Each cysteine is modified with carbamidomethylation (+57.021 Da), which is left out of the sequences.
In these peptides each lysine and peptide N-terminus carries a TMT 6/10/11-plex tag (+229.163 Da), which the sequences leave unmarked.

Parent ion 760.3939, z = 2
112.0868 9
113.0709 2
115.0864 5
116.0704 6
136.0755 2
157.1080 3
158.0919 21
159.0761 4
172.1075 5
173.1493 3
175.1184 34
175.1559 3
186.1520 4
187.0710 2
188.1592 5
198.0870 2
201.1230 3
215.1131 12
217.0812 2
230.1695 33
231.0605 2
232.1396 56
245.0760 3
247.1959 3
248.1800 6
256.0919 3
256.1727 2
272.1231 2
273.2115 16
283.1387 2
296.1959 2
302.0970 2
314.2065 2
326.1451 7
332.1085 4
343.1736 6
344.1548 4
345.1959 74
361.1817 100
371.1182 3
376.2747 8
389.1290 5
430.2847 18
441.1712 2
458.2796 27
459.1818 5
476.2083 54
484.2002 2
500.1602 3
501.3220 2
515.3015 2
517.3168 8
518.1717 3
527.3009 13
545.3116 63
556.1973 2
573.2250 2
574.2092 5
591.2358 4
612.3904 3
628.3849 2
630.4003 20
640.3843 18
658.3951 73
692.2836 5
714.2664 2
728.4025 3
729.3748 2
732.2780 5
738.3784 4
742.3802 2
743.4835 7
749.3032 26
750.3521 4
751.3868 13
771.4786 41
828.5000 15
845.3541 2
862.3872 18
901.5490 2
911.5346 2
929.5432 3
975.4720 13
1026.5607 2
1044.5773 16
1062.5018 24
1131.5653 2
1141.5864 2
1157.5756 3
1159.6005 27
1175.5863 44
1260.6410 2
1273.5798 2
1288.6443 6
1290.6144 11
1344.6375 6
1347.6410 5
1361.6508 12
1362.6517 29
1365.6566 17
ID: DLSLIGTDDEGR
How sure: 0.99
Lower-ranked matches: none close
Formula: C60[13C]4H107N16[15N]O25 | Mass error: +0.3 ppm | Intensity explained: 82% | Backbone bonds with an ion: 11 of 11 | Species: Chlamydomonas reinhardtii | Neutral mass: 1518.773 Da | Order taken from the database: none
Annotated peaks:
mz,ion
175.12,y1+
232.14,y2+
361.18,y3+
476.21,y4+
591.24,y5+
692.28,y6+
749.30,y7+
862.39,y8+
975.47,y9+
1062.50,y10+
1175.59,y11+
345.20,b1+
458.28,b2+
545.31,b3+
658.40,b4+
771.48,b5+
828.50,b6+
929.54,b7+
1044.58,b8+
1159.60,b9+
1288.64,b10+
157.11,y1-H2O+
158.09,y1-NH3+
215.11,y2-NH3+
343.17,y3-H2O+
344.15,y3-NH3+
459.18,y4-NH3+
573.23,y5-H2O+
574.21,y5-NH3+
732.28,y7-NH3+
845.35,y8-NH3+
1157.58,y11-H2O+
527.30,b3-H2O+
640.38,b4-H2O+
911.53,b7-H2O+
1026.56,b8-H2O+
1141.59,b9-H2O+
430.28,a2+
517.32,a3+
630.40,a4+
743.48,a5+
901.55,a7+
1260.64,a10+
751.39,precursor-H2O++
159.08,internal GT
187.07,internal EG
201.12,internal LS
217.08,internal TD
231.06,internal DD
245.08,internal DE
296.20,internal LSL-H2O
302.10,internal DEG
314.21,internal LSL
332.11,internal TDD
389.13,internal GTDD
112.09,immonium R-NH3
230.17,tag ion

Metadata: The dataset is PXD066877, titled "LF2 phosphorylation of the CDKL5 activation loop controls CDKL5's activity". This one is from Chlamydomonas reinhardtii. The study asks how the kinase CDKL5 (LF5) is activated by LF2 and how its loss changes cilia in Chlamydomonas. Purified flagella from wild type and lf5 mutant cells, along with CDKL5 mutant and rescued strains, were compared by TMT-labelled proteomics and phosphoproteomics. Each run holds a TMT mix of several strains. Experimental condition: method: TMT 6-plex, Q Exactive Plus. The peptides result from digestion with trypsin. Frag. method: HCD.